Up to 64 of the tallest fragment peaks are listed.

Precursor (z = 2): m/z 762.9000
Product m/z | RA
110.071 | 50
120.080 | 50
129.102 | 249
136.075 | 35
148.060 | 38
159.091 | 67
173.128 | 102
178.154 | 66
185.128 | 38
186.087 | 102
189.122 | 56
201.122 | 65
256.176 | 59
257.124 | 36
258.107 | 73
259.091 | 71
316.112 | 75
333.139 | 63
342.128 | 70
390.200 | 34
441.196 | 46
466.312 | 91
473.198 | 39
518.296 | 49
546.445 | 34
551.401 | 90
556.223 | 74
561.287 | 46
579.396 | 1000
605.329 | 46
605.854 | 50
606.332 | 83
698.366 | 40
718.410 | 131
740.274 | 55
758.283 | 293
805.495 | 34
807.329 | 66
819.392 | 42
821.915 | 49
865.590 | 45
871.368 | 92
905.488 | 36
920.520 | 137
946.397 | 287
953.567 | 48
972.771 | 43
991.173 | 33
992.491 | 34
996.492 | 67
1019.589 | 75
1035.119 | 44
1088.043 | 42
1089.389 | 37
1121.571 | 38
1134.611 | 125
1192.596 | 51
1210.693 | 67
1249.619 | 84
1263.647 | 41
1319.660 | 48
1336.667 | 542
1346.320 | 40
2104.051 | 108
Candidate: RVPIIPEDVDSDLG 99%
Modifications: none | Calculated monoisotopic mass: 1523.7831 Da | Precursor error: +1.5 ppm | Intensity explained: 45% | Cleavages seen: 8 of 13 | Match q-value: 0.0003 | Protein: E3 ubiquitin-protein ligase ZNRF3 (ZNRF3, A0A3Q1LXB8) | Precursor neutral mass: 1523.785 Da | Residues the ladder does not order: R1-V2, P3-I4, P6-E7, S11-D12, L13-G14
Peak identities: 189.122 y2, 256.176 b2, 342.128 int PED, 441.196 int PEDV, 466.312 b4, 551.401 a5, 556.223 int PEDVD, 579.396 b5, 805.495 b7, 920.520 b8, 946.397 y9, 1019.589 b9, 1134.611 b10, 1336.667 b12

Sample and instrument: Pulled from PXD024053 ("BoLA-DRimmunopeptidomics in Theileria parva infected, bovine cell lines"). Origin (species): Bos taurus. Prep note: protease digestion skipped.